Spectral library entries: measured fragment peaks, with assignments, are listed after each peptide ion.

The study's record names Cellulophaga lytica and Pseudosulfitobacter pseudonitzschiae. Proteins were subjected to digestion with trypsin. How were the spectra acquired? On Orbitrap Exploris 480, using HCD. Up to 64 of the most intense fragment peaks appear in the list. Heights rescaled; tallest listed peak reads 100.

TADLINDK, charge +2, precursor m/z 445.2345
101.07,8.3
120.08,14.3
129.07,3.7
129.10,17.7 y1-H2O
130.09,4.1 y1-NH3
131.08,37.0
143.12,9.2
145.10,31.4 a2
147.11,10.3 y1
159.08,25.0
169.13,5.3
171.08,4.4
173.09,15.1 b2
173.13,5.9
175.12,14.0
187.14,28.7
189.09,4.4
197.13,11.9
200.10,4.4
200.14,20.3
201.12,5.6
207.12,3.7
215.14,13.8
217.08,8.2
228.13,5.4
233.16,3.7
242.11,15.2
260.12,13.8 a3
262.14,5.5 y2
276.17,6.8
288.12,5.4 b3
303.21,6.4
315.70,5.4
327.20,9.0
331.68,10.8
337.19,6.8
357.22,4.0
359.03,8.5
364.15,5.3
376.18,12.4 y3
389.25,27.1
392.73,8.6
394.71,5.8 y7++
413.23,28.1
436.26,11.7
460.27,4.6
489.27,8.8 y4
499.30,6.0
500.29,8.4
517.31,100.0
526.31,14.7
545.32,4.2
545.82,5.9
577.28,5.9
590.31,4.4
602.35,8.1 y5
630.39,42.5
662.36,31.0
673.38,20.2
689.38,12.5
690.37,13.9
717.38,30.2 y6
731.44,63.2
788.41,15.6 y7
Probability: 0.99